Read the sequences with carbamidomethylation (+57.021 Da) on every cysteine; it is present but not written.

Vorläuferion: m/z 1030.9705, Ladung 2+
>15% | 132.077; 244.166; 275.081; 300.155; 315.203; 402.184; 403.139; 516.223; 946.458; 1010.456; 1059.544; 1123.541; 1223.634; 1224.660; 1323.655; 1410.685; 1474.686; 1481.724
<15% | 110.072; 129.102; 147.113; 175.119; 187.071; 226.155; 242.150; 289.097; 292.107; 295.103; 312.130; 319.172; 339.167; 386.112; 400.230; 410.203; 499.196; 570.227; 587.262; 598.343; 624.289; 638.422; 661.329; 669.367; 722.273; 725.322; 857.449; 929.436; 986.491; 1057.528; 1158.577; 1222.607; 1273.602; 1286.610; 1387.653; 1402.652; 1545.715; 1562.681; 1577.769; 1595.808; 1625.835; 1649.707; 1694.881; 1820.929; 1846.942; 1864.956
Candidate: NCQLASTYLPSTSQTM[Oxidation]SR
Conf.: 0.99
Alternatives: none in contention
Monoisotopic mass: 2059.9303 Da
Mass error: -1.9 ppm
Bond coverage: 10 of 17
Order not fixed by the main ion series: N1-C2, P10-T12, S13-S17
Assignments: 946.458 (y9-CH4SO), 1010.456 (y9), 403.139 (b3), 275.081 (b2), 1410.685 (y13-CH4SO), 1481.724 (y14-CH4SO), 1059.544 (y10-CH4SO), 516.223 (b4), 1323.655 (y12-CH4SO), 1123.541 (y10), 1474.686 (y13), 1222.607 (y11-CH4SO), 1545.715 (y14), 1286.610 (y11), 175.119 (y1), 587.262 (b5), 386.112 (b3-NH3), 499.196 (b4-NH3), 1387.653 (y12), 725.322 (y6), 661.329 (y6-CH4SO)

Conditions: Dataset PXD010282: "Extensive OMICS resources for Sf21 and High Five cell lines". Species listed for the study: Spodoptera frugiperda and Trichoplusia ni. Experimental condition: strain: Sf21; material: cells; extract: tryptic peptides, high pH reversed-phase prefractionated; method: MaxQuant Andromeda peak list, HCD FTMS. Protein cleavage by trypsin. Fragment m/z values are singly charged equivalents where a charge could be assigned, and as recorded otherwise.